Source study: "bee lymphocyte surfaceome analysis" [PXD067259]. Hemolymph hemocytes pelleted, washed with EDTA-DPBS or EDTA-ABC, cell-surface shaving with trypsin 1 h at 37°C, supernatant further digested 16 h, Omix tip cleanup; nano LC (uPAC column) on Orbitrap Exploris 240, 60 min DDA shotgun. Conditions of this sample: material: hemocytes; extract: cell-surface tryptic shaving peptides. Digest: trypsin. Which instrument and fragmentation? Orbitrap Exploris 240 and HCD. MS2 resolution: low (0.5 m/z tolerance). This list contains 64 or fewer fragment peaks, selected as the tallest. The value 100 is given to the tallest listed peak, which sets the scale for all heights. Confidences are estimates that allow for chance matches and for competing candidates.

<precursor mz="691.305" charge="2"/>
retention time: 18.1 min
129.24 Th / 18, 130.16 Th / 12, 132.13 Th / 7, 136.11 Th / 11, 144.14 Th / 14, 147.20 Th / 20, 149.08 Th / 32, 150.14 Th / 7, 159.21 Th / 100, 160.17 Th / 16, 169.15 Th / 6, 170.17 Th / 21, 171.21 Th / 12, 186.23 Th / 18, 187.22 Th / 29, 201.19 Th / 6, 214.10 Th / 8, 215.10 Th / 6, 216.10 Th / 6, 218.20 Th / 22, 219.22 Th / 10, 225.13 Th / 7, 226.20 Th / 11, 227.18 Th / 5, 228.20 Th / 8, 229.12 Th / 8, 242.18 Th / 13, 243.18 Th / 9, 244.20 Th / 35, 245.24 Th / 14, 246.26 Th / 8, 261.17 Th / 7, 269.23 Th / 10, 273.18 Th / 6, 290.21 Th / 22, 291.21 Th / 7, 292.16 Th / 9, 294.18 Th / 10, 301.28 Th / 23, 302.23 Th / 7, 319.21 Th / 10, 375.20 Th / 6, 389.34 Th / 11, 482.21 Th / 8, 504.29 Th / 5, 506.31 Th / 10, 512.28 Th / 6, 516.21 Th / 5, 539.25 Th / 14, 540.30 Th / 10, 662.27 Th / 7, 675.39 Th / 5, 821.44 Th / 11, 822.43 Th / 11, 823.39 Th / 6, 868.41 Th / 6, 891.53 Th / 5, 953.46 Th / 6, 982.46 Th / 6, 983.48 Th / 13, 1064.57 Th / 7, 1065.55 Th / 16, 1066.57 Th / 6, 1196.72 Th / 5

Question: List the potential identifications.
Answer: WMSSSQYHMPK
Confidence: firm

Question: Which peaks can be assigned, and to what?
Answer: 129.24 [y1-H2O], 136.11 [imm Y], 147.20 [y1], 226.20 [y2-H2O], 244.20 [y2], 290.21 [a2], 375.20 [y3], 512.28 [y4], 675.39 [y5], 1064.57 [y9]

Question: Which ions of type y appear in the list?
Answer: y1, y2, y3, y4, y5 and y9.